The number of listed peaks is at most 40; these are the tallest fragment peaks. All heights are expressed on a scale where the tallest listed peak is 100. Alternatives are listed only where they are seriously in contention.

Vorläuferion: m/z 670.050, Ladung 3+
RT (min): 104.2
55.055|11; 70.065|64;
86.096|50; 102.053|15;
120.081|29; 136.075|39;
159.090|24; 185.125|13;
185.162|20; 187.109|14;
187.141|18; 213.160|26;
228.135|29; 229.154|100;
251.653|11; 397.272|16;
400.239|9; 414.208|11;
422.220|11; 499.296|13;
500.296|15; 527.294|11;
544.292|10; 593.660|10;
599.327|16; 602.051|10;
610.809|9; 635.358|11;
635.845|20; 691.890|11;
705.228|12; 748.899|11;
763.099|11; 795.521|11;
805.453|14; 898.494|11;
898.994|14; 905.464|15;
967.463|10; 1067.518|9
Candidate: VIWLNLPSAFSLHLIER (prob. 90%)
Modifications: none
Molecular formula: C96H150N24O23
Share of listed intensity explained: 38%
Measured neutral mass: 2007.128 Da
Fragment matches: Imm-P 70.065, Imm-L/I 86.096, Imm-F 120.081, Imm-W 159.090, a2 185.162, b2 213.160, IWLN internal 527.294, y15+++ 599.327, y12++ 691.890, y14++ 805.453, y15++ 898.494, y15++ isotope 898.994

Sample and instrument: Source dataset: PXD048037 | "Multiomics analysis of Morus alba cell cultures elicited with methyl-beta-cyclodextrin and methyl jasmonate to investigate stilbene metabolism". Biological source: Morus alba. Sample conditions: material: suspension culture cells; extract: total protein, phenol extraction, tryptic digest; time: 72 h. Proteolytic enzyme: trypsin. Spectra from 6550 iFunnel Q-TOF LC/MS, fragmentation method CID.